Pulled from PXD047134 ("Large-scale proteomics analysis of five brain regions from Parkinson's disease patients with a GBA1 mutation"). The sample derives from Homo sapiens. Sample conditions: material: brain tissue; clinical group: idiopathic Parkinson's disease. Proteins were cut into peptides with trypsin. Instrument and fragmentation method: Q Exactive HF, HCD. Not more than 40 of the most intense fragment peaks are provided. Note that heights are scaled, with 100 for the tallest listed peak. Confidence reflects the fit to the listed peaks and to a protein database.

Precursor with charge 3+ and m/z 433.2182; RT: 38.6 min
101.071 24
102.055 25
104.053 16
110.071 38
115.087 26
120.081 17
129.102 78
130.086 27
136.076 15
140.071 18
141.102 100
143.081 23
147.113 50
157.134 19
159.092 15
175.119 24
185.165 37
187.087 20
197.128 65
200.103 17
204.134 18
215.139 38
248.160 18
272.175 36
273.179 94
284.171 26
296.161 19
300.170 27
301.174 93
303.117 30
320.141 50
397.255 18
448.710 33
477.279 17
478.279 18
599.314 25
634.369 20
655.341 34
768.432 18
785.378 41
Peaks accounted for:
y1 147.113
y2 284.171
y3 397.255
y5 599.314
y7 785.378
y1-H2O 129.102
y1-NH3 130.086
y8-NH3^2 448.710
b3-H2O 296.161
a1 102.055
a2 215.139
imm. Q 101.071
imm. H 110.071
Top hit: ELAAQGESDLHK [90%]
Molecular formula: C54H88N16O21 | Theoretical neutral mass: 1296.6310 Da | Precursor error: +1.4 ppm | Bond coverage: 5 of 11 | Protein: Isoform 4 of Dual specificity calcium/calmodulin-dependent 3',5'-cyclic nucleotide phosphodiesterase 1A (PDE1A, P54750-4) | Residues: 517-528 | Precursor neutral mass: 1296.633 Da